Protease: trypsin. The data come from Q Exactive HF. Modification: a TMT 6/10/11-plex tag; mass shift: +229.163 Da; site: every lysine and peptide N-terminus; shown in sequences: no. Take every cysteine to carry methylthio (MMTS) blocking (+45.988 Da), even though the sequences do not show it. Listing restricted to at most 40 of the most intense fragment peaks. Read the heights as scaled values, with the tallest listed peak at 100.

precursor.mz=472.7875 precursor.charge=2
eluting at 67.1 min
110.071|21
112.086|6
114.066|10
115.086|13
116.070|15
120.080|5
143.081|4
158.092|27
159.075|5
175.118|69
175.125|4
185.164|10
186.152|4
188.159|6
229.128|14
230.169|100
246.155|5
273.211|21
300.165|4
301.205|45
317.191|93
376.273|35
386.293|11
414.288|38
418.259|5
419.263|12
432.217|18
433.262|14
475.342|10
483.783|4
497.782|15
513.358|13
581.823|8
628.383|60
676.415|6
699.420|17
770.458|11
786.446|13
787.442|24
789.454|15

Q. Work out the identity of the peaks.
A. 175.118 -> y1+, 246.155 -> y2+, 317.191 -> y3+, 432.217 -> y4+, 301.205 -> b1+, 414.288 -> b2+, 513.358 -> b3+, 628.383 -> b4+, 699.420 -> b5+, 770.458 -> b6+, 158.092 -> y1-NH3+, 229.128 -> y2-NH3+, 300.165 -> y3-NH3+, 273.211 -> a1+, 386.293 -> a2+, 115.086 -> int. AA-CO, 143.081 -> int. AA, 112.086 -> immonium R-NH3, 230.169 -> tag ion

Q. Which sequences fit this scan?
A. AIVDAAR (prob. 99%)